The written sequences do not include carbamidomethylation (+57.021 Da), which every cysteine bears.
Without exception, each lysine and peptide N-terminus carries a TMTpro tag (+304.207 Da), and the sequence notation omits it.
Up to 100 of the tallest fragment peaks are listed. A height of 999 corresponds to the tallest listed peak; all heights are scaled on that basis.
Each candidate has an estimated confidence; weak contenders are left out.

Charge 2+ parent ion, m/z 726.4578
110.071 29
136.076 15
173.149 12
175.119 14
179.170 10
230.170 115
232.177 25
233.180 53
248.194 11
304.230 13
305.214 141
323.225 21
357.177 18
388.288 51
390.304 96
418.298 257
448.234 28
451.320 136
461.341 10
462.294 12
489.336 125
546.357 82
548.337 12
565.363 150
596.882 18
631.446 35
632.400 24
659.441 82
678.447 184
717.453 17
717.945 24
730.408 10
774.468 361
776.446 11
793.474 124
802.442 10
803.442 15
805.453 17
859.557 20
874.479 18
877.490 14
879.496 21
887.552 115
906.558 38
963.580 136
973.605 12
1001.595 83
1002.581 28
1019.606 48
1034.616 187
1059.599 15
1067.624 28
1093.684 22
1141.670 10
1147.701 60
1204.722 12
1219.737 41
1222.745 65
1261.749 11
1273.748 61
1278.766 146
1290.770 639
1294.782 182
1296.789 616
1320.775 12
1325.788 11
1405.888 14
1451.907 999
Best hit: LAGLDINK
Estimated confidence: 99%
Calculated mass: 1450.9005 Da | Share of listed intensity explained: 57% | Bonds covered: 7 of 7 | Observed mass: 1450.901 Da | Order taken from the database: none
Fragment matches:
* 1451.907 = prec
* 774.468 = b5
* 418.298 = b1
* 1034.616 = y7
* 678.447 = y3
* 565.363 = y2
* 305.214 = cleaved tag
* 963.580 = y6
* 451.320 = y1
* 489.336 = b2
* 793.474 = y4
* 887.552 = b6
* 390.304 = a1
* 1001.595 = b7
* 659.441 = b4
* 546.357 = b3
* 906.558 = y5
* 631.446 = a4
* 717.945 = prec-NH3^2
* 859.557 = a6
* 357.177 = int AGLD
* 717.453 = prec-H2O^2
* 548.337 = y2-NH3
* 973.605 = a7
* 776.446 = y4-NH3
* 461.341 = a2

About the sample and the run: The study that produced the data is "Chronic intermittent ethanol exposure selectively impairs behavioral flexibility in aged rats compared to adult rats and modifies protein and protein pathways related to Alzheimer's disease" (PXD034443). Sample from Rattus norvegicus. Sample conditions: material: hippocampus; time: young adult (8 weeks old at start); tmt mix: ethanol gavage and water gavage rats; fraction: 12. The sample was digested using trypsin. The mass spectrometer used for acquisition was Q Exactive HF.